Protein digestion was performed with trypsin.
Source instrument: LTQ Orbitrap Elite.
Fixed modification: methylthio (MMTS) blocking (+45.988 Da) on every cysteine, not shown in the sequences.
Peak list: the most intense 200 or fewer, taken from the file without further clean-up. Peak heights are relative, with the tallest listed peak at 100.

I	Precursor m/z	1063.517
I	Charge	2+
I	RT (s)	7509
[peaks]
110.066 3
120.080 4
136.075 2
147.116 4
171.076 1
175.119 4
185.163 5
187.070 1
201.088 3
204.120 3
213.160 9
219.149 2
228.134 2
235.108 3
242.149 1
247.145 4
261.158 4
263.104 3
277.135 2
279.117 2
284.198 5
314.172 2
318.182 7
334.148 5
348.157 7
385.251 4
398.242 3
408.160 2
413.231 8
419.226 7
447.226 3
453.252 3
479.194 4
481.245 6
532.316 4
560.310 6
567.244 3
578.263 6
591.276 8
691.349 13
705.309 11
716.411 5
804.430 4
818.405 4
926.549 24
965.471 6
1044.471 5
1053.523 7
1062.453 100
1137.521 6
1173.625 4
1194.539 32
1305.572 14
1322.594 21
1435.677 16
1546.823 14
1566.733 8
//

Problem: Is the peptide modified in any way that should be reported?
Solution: Negative.

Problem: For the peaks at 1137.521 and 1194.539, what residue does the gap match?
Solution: Difference 57.018, in line with glycine (G) (residue mass 57.021).

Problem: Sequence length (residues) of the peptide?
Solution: Its length is 21 residues.

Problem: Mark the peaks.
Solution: 120.08 [Imm-F], 147.12 [y1], 185.16 [a2], 201.09 [internal AE], 213.16 [b2], 228.13 [internal IN], 235.11 [internal DF-CO], 242.15 [internal IQ], 261.16 [y3], 263.10 [internal DF], 279.12 [internal FM], 284.20 [b3], 314.17 [internal IAE], 348.16 [internal AEF], 408.16 [internal EFM], 413.23 [b4], 419.23 [y5], 479.19 [internal AEFM], 532.32 [a5], 560.31 [b5], 591.28 [y7], 691.35 [b6], 705.31 [y8], 804.43 [b7], 818.41 [y9], 965.47 [y10], 1137.52 [y12], 1194.54 [y13], 1305.57 [y14-NH3], 1322.59 [y14], 1435.68 [y15], 1566.73 [y16]

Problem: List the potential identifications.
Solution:
1. VIAEFMIQGGDFINGDGTGGK | confident